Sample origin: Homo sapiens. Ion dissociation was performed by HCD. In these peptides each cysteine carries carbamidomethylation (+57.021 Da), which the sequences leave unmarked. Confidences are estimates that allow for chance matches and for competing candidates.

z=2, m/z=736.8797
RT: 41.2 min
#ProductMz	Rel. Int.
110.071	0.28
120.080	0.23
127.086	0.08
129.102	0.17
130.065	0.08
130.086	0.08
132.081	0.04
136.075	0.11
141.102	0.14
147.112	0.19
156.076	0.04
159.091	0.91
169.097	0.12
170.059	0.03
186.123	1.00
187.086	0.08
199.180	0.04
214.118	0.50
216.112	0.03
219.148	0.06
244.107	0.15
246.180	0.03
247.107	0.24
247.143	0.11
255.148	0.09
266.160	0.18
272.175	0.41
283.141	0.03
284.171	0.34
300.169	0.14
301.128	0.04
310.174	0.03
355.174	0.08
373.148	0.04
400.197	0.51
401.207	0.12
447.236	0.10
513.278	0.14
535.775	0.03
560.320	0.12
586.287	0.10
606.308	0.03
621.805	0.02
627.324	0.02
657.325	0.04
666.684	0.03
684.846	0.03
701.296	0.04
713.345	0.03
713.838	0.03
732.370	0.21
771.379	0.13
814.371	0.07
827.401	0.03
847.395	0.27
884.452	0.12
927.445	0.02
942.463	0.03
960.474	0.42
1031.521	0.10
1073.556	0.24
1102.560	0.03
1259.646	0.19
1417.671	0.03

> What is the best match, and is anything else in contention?
NVWILDGDLYHK
Chance of being right: 99%

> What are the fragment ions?
186.123 a2, 159.091 immonium W, 400.197 b3, 214.118 b2, 960.474 y8, 272.175 int WI-CO, 284.171 y2, 110.071 immonium H, 847.395 y7, 1073.556 y9, 732.370 y6, 1259.646 y10, 147.112 y1, 266.160 y2-H2O, 129.102 y1-H2O, 300.169 int WI, 513.278 b4, 560.320 y4, 136.075 immonium Y, 447.236 y3, 130.086 y1-NH3, 301.128 int YH, 657.325 y5-H2O, 942.463 y8-H2O, 621.805 y10-NH3++